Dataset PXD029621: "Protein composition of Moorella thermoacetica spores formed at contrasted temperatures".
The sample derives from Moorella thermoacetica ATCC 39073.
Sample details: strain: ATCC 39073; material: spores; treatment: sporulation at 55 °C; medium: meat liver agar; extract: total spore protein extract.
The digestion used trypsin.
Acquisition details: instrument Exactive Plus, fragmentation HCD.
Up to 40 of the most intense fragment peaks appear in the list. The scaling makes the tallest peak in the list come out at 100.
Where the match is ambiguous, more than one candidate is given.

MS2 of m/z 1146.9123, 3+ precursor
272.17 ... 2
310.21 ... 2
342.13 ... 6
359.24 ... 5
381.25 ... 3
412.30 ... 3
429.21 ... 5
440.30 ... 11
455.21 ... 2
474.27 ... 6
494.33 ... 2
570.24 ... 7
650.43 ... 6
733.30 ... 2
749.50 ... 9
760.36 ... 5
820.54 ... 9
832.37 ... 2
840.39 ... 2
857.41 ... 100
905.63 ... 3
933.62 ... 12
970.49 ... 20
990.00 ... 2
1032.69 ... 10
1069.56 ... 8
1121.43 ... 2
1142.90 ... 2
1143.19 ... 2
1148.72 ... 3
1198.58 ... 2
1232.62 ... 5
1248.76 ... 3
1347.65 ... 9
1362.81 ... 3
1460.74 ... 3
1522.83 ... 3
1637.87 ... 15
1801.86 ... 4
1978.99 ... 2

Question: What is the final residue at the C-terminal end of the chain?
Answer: The residue is arginine (R).

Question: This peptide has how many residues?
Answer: Number of residues: 31.

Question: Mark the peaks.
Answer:
y3 +AIR	359.24
y4 +D	474.27
y7 +GND	760.36
y8 +P	857.41
y8^2	429.21
y9 +I	970.49
y10 +V	1069.56
y11 +Y	1232.62
y12 +D	1347.65
y13 +I	1460.74
y16 +PDE	1801.86
b4	440.30
b6 +PI	650.43
b7 +V	749.50
b8 +A	820.54
b9 +I	933.62
b10 +V	1032.69
b12 +DT	1248.76
b13 +N	1362.81
b14 +C[Carbamidomethyl]	1522.83
b15 +D	1637.87
b18 +PDE	1978.99
b18^2	990.00
a4	412.30
a9	905.63
internal PIV	310.21
internal PDE	342.13
internal LGIP	381.25
internal PDEI	455.21
internal PIVAI	494.33
internal PDEID	570.24

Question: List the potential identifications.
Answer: RLGIPIVAIVDTNC[Carbamidomethyl]DPDEIDYVIPGNDDAIR (confidence 99%)

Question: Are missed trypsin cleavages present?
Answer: 1 missed: after R1.